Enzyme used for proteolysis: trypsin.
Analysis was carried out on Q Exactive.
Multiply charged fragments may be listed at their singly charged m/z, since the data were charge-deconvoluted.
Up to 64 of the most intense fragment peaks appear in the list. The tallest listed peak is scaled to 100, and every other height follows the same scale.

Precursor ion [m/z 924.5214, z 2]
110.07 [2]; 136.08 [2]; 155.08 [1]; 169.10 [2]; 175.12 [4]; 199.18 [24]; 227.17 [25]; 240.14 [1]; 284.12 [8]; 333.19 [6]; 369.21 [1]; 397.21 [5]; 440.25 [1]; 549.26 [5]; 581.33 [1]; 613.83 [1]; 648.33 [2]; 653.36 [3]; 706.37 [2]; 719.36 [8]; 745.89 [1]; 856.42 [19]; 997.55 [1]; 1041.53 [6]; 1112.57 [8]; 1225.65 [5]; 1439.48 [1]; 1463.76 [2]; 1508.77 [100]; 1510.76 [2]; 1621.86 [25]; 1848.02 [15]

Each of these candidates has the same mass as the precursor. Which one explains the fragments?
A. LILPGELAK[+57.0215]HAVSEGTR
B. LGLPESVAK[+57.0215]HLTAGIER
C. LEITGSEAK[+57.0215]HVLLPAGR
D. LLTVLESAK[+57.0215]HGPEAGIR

Candidate A: LILPGELAK[+57.0215]HAVSEGTR. The matched b and y ions number 13 for A, 1 for B, 1 for C and 3 for D.

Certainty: good
Annotation: 110.07: H immonium; 155.08: int PG; 175.12: y1; 199.18: a2; 227.17: b2; 284.12: int PGE; 333.19: y3; 397.21: int LPGE; 549.26: y5; 648.33: y6; 706.37: y13^2; 719.36: y7; 745.89: y14-H2O^2; 856.42: y8; 1041.53: y9; 1112.57: y10; 1225.65: y11; 1508.77: y14; 1621.86: y15; 1848.02: precursor